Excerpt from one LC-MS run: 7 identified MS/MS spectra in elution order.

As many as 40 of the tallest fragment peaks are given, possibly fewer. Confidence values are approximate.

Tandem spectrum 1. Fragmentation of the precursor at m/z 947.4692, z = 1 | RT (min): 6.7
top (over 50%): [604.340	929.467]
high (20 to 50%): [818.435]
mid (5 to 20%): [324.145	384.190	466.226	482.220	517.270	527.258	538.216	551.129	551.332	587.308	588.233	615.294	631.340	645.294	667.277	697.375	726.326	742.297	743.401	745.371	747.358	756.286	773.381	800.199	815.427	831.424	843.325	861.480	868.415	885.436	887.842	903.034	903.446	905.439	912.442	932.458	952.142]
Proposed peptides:
* EVDGVATTR, probable
Marked peaks: [(604.34, "y6"), (818.44, "y8"), (773.38, "b8"), (587.31, "y6-NH3"), (482.22, "b5-H2O"), (745.37, "a8"), (929.47, "parent-H2O")]

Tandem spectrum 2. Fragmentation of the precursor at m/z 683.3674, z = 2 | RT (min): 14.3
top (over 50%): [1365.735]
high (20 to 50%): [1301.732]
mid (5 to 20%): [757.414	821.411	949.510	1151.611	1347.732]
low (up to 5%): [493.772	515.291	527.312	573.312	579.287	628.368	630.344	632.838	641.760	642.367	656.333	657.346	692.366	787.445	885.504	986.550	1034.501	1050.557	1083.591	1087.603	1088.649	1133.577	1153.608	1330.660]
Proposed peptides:
* TITTKELGTVM[+15.9949]R, secure
Marked peaks: [(579.29, "y5"), (692.37, "y6"), (821.41, "y7"), (949.51, "y8"), (1050.56, "y9"), (1151.61, "y10"), (632.84, "y11++"), (787.45, "b7"), (515.29, "y5-CH4SO"), (628.37, "y6-CH4SO"), (757.41, "y7-CH4SO"), (885.50, "y8-CH4SO"), (986.55, "y9-CH4SO"), (1087.60, "y10-CH4SO"), (1133.58, "y10-H2O"), (527.31, "b5-H2O"), (657.35, "b6-NH3"), (1365.74, "parent")]

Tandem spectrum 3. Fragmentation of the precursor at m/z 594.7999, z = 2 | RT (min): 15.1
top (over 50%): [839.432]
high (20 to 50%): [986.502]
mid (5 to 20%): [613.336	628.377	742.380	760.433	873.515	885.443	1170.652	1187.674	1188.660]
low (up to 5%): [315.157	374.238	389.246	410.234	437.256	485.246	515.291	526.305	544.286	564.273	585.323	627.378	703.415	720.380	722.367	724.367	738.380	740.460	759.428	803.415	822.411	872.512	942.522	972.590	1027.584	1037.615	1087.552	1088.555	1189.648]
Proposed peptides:
* TTFPESHLRT, secure
Marked peaks: [(389.25, "y3"), (526.31, "y4"), (613.34, "y5"), (742.38, "y6"), (839.43, "y7"), (986.50, "y8"), (1087.55, "y9"), (544.29, "y9++"), (724.37, "y6-H2O"), (822.41, "y7-NH3"), (485.25, "y8-NH3++"), (564.27, "internal-PESHL"), (720.38, "internal-PESHLR")]

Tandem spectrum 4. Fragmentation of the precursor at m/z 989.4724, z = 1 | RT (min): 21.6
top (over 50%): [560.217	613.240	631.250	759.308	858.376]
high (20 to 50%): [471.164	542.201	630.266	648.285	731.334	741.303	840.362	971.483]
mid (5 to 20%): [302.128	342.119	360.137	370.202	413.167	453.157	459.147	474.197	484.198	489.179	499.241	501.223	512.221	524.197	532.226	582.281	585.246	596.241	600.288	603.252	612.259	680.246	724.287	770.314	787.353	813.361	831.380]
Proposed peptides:
* EETEAAQVL, secure
Marked peaks: [(360.14, "b3"), (489.18, "b4"), (560.22, "b5"), (631.25, "b6"), (759.31, "b7"), (858.38, "b8"), (471.16, "b4-H2O"), (542.20, "b5-H2O"), (613.24, "b6-H2O"), (741.30, "b7-H2O"), (840.36, "b8-H2O"), (532.23, "a5"), (603.25, "a6"), (302.13, "internal-TEA"), (370.20, "internal-AAQV")]

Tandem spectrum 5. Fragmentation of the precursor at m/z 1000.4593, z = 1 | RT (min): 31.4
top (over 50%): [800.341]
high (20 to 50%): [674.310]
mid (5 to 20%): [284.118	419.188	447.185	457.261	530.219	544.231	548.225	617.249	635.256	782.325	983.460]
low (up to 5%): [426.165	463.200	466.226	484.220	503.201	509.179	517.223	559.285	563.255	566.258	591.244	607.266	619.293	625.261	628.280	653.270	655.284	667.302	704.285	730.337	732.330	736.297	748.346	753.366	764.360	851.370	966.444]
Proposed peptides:
* SIPGEYTSF, probable
Marked peaks: [(517.22, "y4"), (800.34, "y7"), (748.35, "b7"), (628.28, "y5-H2O"), (782.33, "y7-H2O"), (466.23, "b5-H2O"), (730.34, "b7-H2O"), (983.46, "parent-NH3"), (447.19, "internal-PGEY")]

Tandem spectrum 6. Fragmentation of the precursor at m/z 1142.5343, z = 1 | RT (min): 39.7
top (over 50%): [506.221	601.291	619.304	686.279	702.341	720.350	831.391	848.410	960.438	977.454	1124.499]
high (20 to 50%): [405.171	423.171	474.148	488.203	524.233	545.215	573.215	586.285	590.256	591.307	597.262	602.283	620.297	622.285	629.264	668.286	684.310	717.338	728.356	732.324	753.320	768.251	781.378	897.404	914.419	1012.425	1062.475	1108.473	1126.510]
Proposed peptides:
* EVYNLTQEF, secure
Marked peaks: [(524.23, "y4"), (914.42, "y7"), (506.22, "b4"), (619.30, "b5"), (720.35, "b6"), (848.41, "b7"), (977.45, "b8"), (405.17, "y3-H2O"), (601.29, "b5-H2O"), (602.28, "b5-NH3"), (702.34, "b6-H2O"), (831.39, "b7-NH3"), (591.31, "a5"), (620.30, "b5 M+1")]

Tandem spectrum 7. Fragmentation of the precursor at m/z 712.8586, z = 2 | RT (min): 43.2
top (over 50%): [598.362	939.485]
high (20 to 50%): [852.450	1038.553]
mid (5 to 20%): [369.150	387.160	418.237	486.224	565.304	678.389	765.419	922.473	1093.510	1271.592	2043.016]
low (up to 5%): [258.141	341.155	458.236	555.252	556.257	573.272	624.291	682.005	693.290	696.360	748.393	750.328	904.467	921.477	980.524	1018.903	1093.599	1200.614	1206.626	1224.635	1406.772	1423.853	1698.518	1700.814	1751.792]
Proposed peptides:
* EAWVSSSLFGVSR, secure
Marked peaks: [(418.24, "y4"), (565.30, "y5"), (678.39, "y6"), (765.42, "y7"), (852.45, "y8"), (939.49, "y9"), (1038.55, "y10"), (1224.64, "y11"), (387.16, "b3"), (486.22, "b4"), (573.27, "b5"), (748.39, "y7-NH3"), (921.48, "y9-H2O"), (922.47, "y9-NH3"), (1206.63, "y11-H2O"), (369.15, "b3-H2O"), (555.25, "b5-H2O"), (458.24, "a4")]

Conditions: Sampled organism(s): Homo sapiens. Experimental condition: material: pleural effusion cells; clinical group: epithelioid malignant pleural mesothelioma; extract: HLA class I peptides (W6/32 immunoprecipitation). The peptides under study were measured in the absence of a protease digestion step. The instrument in this experiment was Bruker Daltonics timsTOF series.